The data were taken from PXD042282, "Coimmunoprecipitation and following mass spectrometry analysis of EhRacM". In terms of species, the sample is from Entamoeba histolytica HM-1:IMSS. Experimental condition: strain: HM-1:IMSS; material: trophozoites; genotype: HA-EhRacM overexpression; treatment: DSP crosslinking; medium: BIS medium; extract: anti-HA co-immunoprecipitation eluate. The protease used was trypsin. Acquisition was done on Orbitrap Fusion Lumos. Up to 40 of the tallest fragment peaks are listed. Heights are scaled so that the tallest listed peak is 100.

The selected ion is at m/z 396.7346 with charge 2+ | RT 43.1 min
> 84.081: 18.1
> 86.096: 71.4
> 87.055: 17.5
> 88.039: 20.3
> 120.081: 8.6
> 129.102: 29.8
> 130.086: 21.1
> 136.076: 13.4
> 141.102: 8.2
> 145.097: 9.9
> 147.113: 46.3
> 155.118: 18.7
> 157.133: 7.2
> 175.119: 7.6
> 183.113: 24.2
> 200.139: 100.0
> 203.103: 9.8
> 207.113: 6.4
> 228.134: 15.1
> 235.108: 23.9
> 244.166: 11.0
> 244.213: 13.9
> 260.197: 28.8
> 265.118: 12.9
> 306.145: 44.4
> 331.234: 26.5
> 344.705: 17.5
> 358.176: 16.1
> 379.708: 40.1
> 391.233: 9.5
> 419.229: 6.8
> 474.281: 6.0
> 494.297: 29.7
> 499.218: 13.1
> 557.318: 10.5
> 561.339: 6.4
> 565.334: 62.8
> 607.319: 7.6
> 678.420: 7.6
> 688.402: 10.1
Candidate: NLAYAIK
Conf.: 99%
Calculated mass: 791.4541 Da
Error: +0.6 ppm
Intensity explained: 66%
From protein: Enhancer binding protein-2, putative (EHI_182670, C4LV48)
Protein positions: 143-149
Observed mass: 791.455 Da
Order not fixed by the main ion series: none
Ions assigned:
> 84.081: 18.1 imm K-NH3
> 86.096: 71.4 imm L/I
> 87.055: 17.5 a(1)
> 88.039: 20.3 none
> 120.081: 8.6 none
> 129.102: 29.8 y(1)-H2O
> 130.086: 21.1 y(1)-NH3
> 136.076: 13.4 imm Y
> 141.102: 8.2 none
> 145.097: 9.9 none
> 147.113: 46.3 y(1)
> 155.118: 18.7 none
> 157.133: 7.2 none
> 175.119: 7.6 none
> 183.113: 24.2 none
> 200.139: 100.0 a(2)
> 203.103: 9.8 none
> 207.113: 6.4 AY-CO internal
> 228.134: 15.1 b(2)
> 235.108: 23.9 AY internal
> 244.166: 11.0 none
> 244.213: 13.9 none
> 260.197: 28.8 y(2)
> 265.118: 12.9 none
> 306.145: 44.4 AYA internal
> 331.234: 26.5 y(3)
> 344.705: 17.5 none
> 358.176: 16.1 none
> 379.708: 40.1 none
> 391.233: 9.5 none
> 419.229: 6.8 LAYA internal
> 474.281: 6.0 none
> 494.297: 29.7 y(4)
> 499.218: 13.1 none
> 557.318: 10.5 none
> 561.339: 6.4 none
> 565.334: 62.8 y(5)
> 607.319: 7.6 none
> 678.420: 7.6 y(6)
> 688.402: 10.1 none